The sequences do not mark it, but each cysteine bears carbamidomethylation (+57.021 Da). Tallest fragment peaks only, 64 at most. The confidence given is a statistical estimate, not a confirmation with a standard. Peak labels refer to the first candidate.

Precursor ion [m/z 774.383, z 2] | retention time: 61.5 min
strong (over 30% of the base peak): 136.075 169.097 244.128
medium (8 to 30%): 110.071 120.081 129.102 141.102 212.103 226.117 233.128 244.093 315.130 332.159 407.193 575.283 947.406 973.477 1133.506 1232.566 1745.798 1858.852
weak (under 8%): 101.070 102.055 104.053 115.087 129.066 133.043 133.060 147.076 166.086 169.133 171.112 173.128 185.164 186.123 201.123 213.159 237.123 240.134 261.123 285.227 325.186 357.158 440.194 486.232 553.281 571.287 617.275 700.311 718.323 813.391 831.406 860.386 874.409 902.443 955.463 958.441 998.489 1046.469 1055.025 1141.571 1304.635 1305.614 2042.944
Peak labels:
147.076: y2 +AG
244.128: y3 +P
407.193: y4 +Y
575.283: y6 +PA
240.134: b3 +AAP
860.386: b9
973.477: b10 +I
1141.571: b12 +PA
1304.635: b13 +Y
129.066: y2-H2O
226.117: y3-H2O
902.443: y9-H2O
955.463: b10-H2O
115.087: a2
332.159: int APY
357.158: int PGAM
486.232: int PYPGA
571.287: int PGAMTI
617.275: int PYPGAM
104.053: imm. M
136.075: imm. Y
Interpretation: AAPYPGAMTIPAYPAG (confidence 0.90)
Modified residues: none | Bond coverage: 6 of 15 | Organism: Mus musculus | Order taken from the database: A1-P3, Y4-T9, P11-A12, A15-G16

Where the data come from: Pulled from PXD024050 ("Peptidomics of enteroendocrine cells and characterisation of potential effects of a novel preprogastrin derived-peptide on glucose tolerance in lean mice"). Sample origin: Mus musculus. No protease step here; the peptides were measured undigested. Tandem mass spectra were obtained on Q Exactive.